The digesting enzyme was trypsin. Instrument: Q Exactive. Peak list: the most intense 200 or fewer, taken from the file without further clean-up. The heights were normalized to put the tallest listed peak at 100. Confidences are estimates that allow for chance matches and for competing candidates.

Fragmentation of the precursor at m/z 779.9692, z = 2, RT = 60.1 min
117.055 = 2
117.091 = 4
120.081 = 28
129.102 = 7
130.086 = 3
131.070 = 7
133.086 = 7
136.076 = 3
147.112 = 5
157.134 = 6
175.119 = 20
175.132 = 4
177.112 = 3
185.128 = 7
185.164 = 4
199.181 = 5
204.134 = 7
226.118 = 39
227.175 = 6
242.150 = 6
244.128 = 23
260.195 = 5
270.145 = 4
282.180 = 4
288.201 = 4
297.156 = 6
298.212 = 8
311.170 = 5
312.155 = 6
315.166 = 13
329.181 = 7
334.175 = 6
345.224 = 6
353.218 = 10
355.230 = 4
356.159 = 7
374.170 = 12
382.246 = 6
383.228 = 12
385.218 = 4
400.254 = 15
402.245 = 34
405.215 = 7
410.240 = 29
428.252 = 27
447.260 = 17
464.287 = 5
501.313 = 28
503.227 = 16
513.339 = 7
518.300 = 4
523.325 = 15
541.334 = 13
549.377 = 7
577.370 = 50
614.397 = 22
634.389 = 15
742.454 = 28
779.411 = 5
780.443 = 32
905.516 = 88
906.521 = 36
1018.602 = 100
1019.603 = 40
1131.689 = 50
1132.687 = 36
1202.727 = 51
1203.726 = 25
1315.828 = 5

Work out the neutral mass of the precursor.
Computed: 1557.924 Da. Method: (m/z − 1.00728) × 2.

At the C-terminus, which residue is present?
Arginine, symbol R.

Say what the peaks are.
175.119 -> y1 | 288.201 -> y2 | 345.224 -> y3 | 402.245 -> y4 | 501.313 -> y5 | 614.397 -> y6 | 742.454 -> y7 | 905.516 -> y8 | 1018.602 -> y9 | 1131.689 -> y10 | 1202.727 -> y11 | 244.128 -> b3 | 428.252 -> b5 | 541.334 -> b6 | 385.218 -> y4-NH3 | 226.118 -> b3-H2O | 410.240 -> b5-H2O | 523.325 -> b6-H2O | 400.254 -> a5 | 513.339 -> a6 | 157.134 -> internal-LA-CO | 185.128 -> internal-LA | 199.181 -> internal-II-CO | 227.175 -> internal-II | 242.150 -> internal-QL | 298.212 -> internal-LAI | 405.215 -> internal-IYQ | 518.300 -> internal-IIYQ | 136.076 -> Y immonium | 906.521 -> y8 isotope | 1019.603 -> y9 isotope | 1132.687 -> y10 isotope | 1203.726 -> y11 isotope

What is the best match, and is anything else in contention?
GSVLAIIYQLVGGIR
Confidence: 99%

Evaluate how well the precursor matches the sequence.
Theory gives m/z 779.9694; the error is then -0.3 ppm.

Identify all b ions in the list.
b3, b5 and b6.